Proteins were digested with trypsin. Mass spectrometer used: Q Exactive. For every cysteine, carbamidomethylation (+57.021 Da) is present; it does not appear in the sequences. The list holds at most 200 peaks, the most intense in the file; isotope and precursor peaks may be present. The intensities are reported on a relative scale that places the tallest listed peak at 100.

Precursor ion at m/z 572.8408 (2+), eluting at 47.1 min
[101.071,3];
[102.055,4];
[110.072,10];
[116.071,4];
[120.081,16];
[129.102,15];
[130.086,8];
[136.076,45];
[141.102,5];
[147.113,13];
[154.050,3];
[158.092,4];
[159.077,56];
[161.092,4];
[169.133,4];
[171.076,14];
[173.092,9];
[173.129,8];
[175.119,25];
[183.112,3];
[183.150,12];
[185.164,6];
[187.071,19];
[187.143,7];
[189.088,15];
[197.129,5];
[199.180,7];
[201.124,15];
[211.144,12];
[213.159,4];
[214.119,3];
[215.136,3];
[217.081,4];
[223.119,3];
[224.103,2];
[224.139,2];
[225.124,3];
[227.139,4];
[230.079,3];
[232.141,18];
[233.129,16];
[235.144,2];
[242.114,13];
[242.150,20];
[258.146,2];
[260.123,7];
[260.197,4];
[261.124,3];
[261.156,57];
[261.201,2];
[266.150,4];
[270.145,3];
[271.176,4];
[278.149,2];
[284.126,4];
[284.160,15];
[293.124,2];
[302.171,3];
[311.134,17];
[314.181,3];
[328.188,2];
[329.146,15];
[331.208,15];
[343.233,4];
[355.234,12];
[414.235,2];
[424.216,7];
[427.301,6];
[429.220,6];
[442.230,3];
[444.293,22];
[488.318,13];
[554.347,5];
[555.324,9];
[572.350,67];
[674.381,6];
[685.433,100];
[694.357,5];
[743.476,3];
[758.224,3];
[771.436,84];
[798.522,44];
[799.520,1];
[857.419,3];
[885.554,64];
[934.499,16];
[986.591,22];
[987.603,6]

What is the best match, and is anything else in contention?
SATSLIQIVGR (0.99)

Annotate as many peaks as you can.
101.07 imm Q
158.09 y1-NH3
159.08 b2
175.12 y1
232.14 y2
242.11 b3-H2O
260.12 b3
261.12 b3 iso1
284.16 int TSL-H2O
302.17 int TSL
314.18 y3-NH3
329.15 b4-H2O
331.21 y3
355.23 int LIQ
442.23 b5-H2O
444.29 y4
555.32 b6-H2O
685.43 y6
798.52 y7
799.52 y7 iso1
885.55 y8
986.59 y9
987.60 y9 iso1
Likely also present: LPYPADSIIR (2+, m/z 572.82): b2 211.14, y4 488.32, y6 674.38, y7 771.44, y8 934.50